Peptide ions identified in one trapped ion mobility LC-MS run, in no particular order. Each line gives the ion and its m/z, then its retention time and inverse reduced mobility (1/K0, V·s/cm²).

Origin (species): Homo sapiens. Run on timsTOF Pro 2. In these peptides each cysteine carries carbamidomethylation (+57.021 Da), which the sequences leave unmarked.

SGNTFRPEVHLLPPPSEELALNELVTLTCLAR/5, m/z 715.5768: 53.5 min, 1/K0 1.158